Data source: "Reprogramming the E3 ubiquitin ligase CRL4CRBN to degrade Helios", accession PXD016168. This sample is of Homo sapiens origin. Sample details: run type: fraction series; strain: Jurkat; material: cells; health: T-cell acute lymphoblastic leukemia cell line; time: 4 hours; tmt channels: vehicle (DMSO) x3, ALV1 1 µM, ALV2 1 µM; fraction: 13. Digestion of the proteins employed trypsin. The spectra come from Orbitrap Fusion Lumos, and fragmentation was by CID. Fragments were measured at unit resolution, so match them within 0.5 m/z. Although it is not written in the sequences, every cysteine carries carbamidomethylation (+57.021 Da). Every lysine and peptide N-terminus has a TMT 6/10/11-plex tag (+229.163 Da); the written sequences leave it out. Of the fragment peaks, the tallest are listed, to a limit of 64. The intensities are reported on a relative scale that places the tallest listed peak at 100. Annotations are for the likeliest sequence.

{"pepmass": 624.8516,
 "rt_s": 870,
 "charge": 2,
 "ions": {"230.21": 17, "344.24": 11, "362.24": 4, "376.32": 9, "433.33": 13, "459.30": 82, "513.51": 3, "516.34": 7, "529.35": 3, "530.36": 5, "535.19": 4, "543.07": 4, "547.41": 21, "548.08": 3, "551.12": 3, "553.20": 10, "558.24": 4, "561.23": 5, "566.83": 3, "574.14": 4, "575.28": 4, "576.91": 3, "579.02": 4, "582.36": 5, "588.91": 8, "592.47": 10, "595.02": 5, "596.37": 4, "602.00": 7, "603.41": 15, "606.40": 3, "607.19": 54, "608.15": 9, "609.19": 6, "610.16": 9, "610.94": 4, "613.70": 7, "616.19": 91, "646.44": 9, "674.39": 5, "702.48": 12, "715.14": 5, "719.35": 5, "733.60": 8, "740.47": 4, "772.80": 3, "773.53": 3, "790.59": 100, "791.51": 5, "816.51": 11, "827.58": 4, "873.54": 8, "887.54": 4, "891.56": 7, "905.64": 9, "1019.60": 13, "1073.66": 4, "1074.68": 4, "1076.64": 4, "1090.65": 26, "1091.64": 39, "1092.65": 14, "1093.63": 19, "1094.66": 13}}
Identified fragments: y1 376.32; y2 433.33; y3 547.41; y4 646.44; y5 733.60; y6 790.59; y7 905.64; b1 344.24; b2 459.30; b3 516.34; b4 603.41; b5 702.48; b6 816.51; b7 873.54; y3-H2O 529.35; y3-NH3 530.36; y6-NH3 773.53; y7-H2O 887.54; precursor-H2O²⁺ 616.19; y6 M+1 791.51
Call: NDGSVNGK 99%
Modified residues: only the fixed ones
Formula: C46[13C]8H91N13[15N]2O18
Calculated mass: 1247.6876 Da
Share of listed intensity explained: 53%
Backbone bonds with an ion: 7 of 7
From protein: Tubulin-folding cofactor B (TBCB, Q99426)
Protein's organism: Homo sapiens
Residues whose order the peaks leave open: none